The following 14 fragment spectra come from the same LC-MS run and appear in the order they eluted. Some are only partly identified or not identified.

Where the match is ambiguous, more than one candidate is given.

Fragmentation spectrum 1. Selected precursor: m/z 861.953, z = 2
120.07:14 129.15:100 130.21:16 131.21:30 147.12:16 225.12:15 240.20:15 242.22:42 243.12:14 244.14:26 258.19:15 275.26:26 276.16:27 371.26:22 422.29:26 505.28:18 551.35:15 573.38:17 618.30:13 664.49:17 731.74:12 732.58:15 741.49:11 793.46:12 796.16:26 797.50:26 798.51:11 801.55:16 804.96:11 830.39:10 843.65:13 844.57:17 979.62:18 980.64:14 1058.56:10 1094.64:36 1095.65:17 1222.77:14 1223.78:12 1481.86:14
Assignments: F immonium 120.07 | y1-H2O 129.15 | y1 147.12 | b2-NH3 225.12 | b2 242.22 | y2-NH3 258.19 | y2 275.26 | b3 371.26 | y3 422.29 | y4 551.35 | y5 664.49 | y6 793.46 | y13-H2O^2 796.16 | y13^2 804.96 | b7 830.39 | y8 979.62 | y8 iso1 980.64 | b9 1058.56 | y9 1094.64 | y9 iso1 1095.65 | y10 1222.77 | y10 iso1 1223.78
Candidate sequences:
#1 LQEEKDSVELEFKK as its M+1 isotope, 0.99
Modified residues: none
Backbone bonds with an ion: 13 of 13
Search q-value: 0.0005
Protein: FERM domain-containing protein (A0A913X903)
Residues: 395-408

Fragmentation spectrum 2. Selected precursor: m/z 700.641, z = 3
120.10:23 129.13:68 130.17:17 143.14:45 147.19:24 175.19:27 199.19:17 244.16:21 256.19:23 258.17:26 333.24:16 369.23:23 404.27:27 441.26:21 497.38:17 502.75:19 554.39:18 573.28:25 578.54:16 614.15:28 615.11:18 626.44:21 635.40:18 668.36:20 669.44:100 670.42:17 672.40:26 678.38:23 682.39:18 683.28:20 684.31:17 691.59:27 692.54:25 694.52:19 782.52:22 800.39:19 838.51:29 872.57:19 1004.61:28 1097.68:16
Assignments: F immonium 120.10 | b4-H2O 441.26 | b5 573.28 | y5 635.40 | b6 672.40 | precursor-H2O^3 694.52 | y6 or b7-H2O 782.52 | b7 800.39 | b15-H2O^2 838.51
Candidate sequences:
#1 HYASNVQC[Carbamidomethyl]ASQAFNDKVC[Carbamidomethyl] as its M+1 isotope, 0.80

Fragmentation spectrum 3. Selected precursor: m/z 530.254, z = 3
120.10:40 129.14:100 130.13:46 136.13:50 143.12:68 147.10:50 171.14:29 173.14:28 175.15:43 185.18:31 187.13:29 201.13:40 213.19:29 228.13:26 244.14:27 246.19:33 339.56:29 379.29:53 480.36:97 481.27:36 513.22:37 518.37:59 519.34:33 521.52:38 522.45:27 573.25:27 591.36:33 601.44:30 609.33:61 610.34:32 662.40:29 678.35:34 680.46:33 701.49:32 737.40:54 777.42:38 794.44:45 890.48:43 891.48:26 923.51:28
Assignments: F immonium 120.10 | y1 175.15 | y3 379.29 | y4 480.36 | y4 iso1 481.27 | b4 518.37 | y5 609.33 | y5 iso1 610.34 | y6-H2O 662.40 | y6 680.46 | y7 737.40 | b6-NH3 or y8-NH3 777.42 | y8 or b6 794.44 | y9 923.51
Candidate sequences:
#1 KFELM[Oxidation]EGGAETGFR as its M+1 isotope, 0.99
Modified residues: oxidation on M5
Backbone bonds with an ion: 8 of 13
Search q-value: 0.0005
Protein: Gelsolin-like domain-containing protein (A0A913XRI9)
Residues: 144-157

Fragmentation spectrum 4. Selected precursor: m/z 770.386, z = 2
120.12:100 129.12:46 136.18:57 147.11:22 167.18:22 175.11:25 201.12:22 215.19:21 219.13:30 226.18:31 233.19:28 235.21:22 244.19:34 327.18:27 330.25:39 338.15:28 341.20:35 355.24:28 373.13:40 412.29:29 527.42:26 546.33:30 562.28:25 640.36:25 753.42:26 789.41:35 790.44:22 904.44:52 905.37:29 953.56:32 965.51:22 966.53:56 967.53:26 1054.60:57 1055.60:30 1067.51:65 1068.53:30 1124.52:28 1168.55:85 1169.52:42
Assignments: y1-H2O 129.12 | y1 147.11 | b2-H2O 226.18 | b2 244.19 | y2 341.20 | b3-H2O 355.24 | b3 373.13 | y3 412.29 | y4 527.42 | y5 640.36 | y6 753.42 | y8 953.56 | y9 1054.60 | y9 iso1 1055.60
Candidate sequences:
#1 ENEITAELLDAH[Carbamidomethyl]K, 0.75

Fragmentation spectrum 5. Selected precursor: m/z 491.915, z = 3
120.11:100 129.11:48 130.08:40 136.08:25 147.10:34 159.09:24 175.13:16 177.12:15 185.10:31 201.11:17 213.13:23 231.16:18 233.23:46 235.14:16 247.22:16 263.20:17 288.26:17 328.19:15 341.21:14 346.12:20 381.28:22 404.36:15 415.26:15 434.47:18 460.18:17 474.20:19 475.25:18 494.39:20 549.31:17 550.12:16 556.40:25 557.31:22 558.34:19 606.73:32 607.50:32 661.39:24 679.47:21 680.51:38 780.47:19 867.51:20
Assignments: F immonium 120.11 | y1-H2O 129.11 | y1 147.10 | a2 233.23 | y3 381.28 | y8^2 434.47 | y4 494.39 | y10^2 549.31 | y11^2 606.73 | y6 679.47 | y12^2 680.51 | y7 780.47 | y8 867.51
Candidate sequences:
#1 LFDDDSTGKISFK as its M+1 isotope, 0.98
Modified residues: none
Backbone bonds with an ion: 9 of 12
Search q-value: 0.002
Protein: EF-hand domain-containing protein (A0A913XLZ5)
Residues: 109-121

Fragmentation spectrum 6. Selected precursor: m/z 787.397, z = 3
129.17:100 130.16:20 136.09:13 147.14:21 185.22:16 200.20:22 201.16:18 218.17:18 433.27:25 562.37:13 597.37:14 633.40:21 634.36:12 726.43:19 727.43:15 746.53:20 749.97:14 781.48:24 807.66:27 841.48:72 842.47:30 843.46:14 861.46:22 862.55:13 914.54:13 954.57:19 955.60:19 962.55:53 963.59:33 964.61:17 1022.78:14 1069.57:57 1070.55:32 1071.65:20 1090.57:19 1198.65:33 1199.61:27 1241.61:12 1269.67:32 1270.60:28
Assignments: y1 147.14 | y2-H2O 200.20 | y2 218.17 | y4 433.27 | y5 562.37 | b5 597.37 | y6 633.40 | b6 726.43 | y7 746.53 | b13^2 749.97 | precursor-H2O^3 781.48 | b14^2 807.66 | b7 841.48 | b7 iso1 842.47 | y8 861.46 | y8 iso1 862.55 | b8 954.57 | y9 962.55 | y9 iso1 963.59 | b9 1069.57 | b9 iso1 1070.55 | y10 1090.57 | b10 1198.65 | b10 iso1 1199.61 | b11 1269.67 | b11 iso1 1270.60
Candidate sequences:
#1 VRNLNEDIDEAKTDLAESQAK as its M+1 isotope, 0.99
Modified residues: none
Backbone bonds with an ion: 15 of 20
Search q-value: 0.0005

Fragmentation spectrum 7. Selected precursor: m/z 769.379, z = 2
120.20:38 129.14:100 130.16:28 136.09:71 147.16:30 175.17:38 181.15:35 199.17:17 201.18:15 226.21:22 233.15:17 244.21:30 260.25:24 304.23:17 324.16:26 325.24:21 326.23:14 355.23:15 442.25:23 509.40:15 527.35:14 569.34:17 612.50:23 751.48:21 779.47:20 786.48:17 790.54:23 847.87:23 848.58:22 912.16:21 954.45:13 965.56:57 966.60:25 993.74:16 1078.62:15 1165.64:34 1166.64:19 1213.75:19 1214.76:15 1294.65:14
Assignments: F immonium 120.20 | y1-H2O 129.14 | y1 147.16 | y2 260.25 | b2 324.16 | y3-H2O 355.23 | b8^2 509.40 | b6 751.48 | y6 786.48 | y10 1213.75 | y10 iso1 1214.76
Candidate sequences:
#1 YC[Carbamidomethyl]AENLHEFIIK as its M+1 isotope, 0.60

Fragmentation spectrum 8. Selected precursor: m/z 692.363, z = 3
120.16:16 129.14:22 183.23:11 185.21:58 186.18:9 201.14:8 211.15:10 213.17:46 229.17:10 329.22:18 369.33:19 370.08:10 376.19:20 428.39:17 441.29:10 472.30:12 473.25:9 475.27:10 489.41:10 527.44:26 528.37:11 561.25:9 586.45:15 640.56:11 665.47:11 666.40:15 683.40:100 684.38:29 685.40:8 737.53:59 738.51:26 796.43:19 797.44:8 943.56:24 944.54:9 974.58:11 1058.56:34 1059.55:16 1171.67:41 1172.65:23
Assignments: F immonium 120.16 | y3 329.22 | y7^2 369.33 | y4 428.39 | y5 or b5 527.44 | a6 586.45 | y6 640.56 | y7 737.53 | y7 iso1 738.51
Candidate sequences:
#1 IKGVESC[Carbamidomethyl]FGSSGQPLVVPGR as its M+1 isotope, 0.90
Modified residues: carbamidomethylation on C7
Backbone bonds with an ion: 4 of 19
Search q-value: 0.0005
Protein: Pleckstrin homology domain-containing family F member 2 (A0A913X1U6)
Residues: 15-34

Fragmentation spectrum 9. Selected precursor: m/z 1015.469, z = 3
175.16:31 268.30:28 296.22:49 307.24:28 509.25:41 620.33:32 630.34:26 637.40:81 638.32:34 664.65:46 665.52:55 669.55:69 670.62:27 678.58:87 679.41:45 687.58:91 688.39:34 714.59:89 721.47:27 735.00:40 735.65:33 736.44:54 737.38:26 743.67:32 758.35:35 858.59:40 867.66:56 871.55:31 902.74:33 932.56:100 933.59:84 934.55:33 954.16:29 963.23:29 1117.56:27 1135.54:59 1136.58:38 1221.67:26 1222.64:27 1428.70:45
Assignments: y2 307.24 | y4 509.25 | y5-NH3 620.33 | y5 637.40 | y5 iso1 638.32 | b13^2 687.58 | b14-H2O^2 735.00 | y6 736.44 | y6 iso1 737.38 | b14^2 743.67 | y8 932.56 | b11-H2O 1117.56 | b11 1135.54 | b11 iso1 1136.58 | y10 1221.67
Candidate sequences:
#1 ETGAGGDYRIDHTLYTAC[Carbamidomethyl]EPVVQTTC[Carbamidomethyl]K as its M+2 isotope, 0.90
Modified residues: carbamidomethylation on C18 and carbamidomethylation on C26
Backbone bonds with an ion: 9 of 26
Protein: Golgi apparatus protein 1 (A0A913YS66)
Residues: 440-466

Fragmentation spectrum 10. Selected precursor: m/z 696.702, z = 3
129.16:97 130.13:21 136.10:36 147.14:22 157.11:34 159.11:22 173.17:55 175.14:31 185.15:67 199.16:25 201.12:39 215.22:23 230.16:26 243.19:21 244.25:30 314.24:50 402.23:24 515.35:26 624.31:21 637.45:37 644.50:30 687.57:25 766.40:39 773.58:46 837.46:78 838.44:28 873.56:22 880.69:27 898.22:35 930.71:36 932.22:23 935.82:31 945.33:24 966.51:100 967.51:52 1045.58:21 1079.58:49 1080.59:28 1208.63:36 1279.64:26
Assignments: y1-H2O 157.11 | a2 173.17 | y1 175.14 | b2 201.12 | y4 402.23 | y5 515.35 | y6 644.50 | b13^2 687.57 | y15^2 773.58 | y9 873.56 | y17^2 880.69 | y10 1045.58
Candidate sequences:
#1 TVQTISAVDKD[Carbamidomethyl]SAAELGGLR, 0.40
#2 TVQTISAVDKDSAAE[Carbamidomethyl]LGGLR, 0.15
#3 TVQTISAVD[Carbamidomethyl]KDSAAELGGLR, 0.05

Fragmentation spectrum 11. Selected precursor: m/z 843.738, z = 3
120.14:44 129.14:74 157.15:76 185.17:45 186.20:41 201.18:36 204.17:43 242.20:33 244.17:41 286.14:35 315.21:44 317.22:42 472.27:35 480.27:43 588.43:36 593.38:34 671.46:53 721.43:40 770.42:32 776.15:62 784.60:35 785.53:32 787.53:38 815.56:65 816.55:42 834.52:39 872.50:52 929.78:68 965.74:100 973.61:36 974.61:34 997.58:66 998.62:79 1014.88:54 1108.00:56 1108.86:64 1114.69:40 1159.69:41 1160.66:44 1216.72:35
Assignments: y1-H2O 129.14 | a3 315.21 | y5 588.43 | y11^2 593.38 | y7 815.56 | y7 iso1 816.55 | y10 1114.69
Candidate sequences:
#1 VQDQEEELDEQAGEIQVLEQAK as its M+1 isotope, 0.60

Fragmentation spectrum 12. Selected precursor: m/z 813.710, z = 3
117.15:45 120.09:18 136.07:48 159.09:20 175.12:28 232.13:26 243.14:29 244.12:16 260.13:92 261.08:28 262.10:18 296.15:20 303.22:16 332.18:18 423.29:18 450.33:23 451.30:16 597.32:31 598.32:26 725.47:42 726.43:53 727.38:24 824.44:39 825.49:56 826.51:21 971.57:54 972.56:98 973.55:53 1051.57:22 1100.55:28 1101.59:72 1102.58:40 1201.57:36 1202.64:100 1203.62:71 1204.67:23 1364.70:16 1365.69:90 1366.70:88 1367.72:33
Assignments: none made
Candidate sequences: unidentified

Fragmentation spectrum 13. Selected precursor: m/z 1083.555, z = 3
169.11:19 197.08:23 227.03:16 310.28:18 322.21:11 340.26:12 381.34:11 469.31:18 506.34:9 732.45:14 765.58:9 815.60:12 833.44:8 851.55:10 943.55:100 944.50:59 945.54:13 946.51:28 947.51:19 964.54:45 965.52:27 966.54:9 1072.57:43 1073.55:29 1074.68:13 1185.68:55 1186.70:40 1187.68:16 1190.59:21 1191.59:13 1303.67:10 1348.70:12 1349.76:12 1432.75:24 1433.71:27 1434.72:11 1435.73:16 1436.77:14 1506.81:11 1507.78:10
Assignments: b3 322.21 | y4 506.34 | y6 732.45 | b14^2 765.58 | b8-H2O 833.44 | y8 943.55 | y8 iso1 944.50 | b9-H2O 946.51 | b9-H2O iso1 947.51 | b9 964.54 | b9 iso1 965.52 | y9 1072.57 | y9 iso1 1073.55 | y10 1185.68 | y10 iso1 1186.70 | b11 1190.59 | b11 iso1 1191.59 | b12 1303.67 | y11 1348.70 | y11 iso1 1349.76 | b13 1432.75 | y12 1435.73 | y12 iso1 1436.77 | y13 1506.81 | y13 iso1 1507.78
Candidate sequences:
#1 ALHPEDTSLPELEPVIASYIEPNPEFLAR as its M+1 isotope, 0.99
Modified residues: none
Backbone bonds with an ion: 14 of 28
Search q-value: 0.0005
Protein: ATP-dependent DNA helicase II subunit 2 (A0A913X188)
Residues: 390-418

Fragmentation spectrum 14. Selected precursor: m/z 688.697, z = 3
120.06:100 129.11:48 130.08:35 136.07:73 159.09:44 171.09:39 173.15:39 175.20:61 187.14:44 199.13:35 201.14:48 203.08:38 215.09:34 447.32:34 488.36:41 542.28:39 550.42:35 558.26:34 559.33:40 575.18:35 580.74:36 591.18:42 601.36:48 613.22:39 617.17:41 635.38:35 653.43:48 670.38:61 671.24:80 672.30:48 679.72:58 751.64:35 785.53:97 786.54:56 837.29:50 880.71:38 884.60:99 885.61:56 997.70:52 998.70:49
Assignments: F immonium 120.06 | y1 175.20 | b2 203.08 | y4 488.36 | y5 601.36 | y11^2 613.22 | y7 785.53 | y7 iso1 786.54 | y15^2 837.29 | y16^2 880.71 | y8 884.60 | y8 iso1 885.61 | y9 997.70
Candidate sequences:
#1 SDTSGDFENLLVALLQGKR as its M+1 isotope, 0.98
Modified residues: none
Backbone bonds with an ion: 10 of 18
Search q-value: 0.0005
Protein: Annexin (A0A913YRV5)
Residues: 759-777

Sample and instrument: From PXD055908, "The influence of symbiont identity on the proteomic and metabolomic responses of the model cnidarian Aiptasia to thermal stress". The biological material was derived from Exaiptasia diaphana. Host fraction separated from symbionts by centrifugation, freeze-dried; proteins from metabolite-extraction pellet by filter-aided prep (SDC, reduction, alkylation, trypsin), C18 desalting; nanoLC C18 gradient, Orbitrap Fusion Lumos DDA top-20 HCD, ion-trap MS2. Experimental condition: material: host tissue fraction (symbionts removed). The proteins had been digested by trypsin. The fragmentation method was HCD, and the measurements were made on Orbitrap Fusion Lumos. Fragment masses are of low resolution, good to about 0.5 m/z.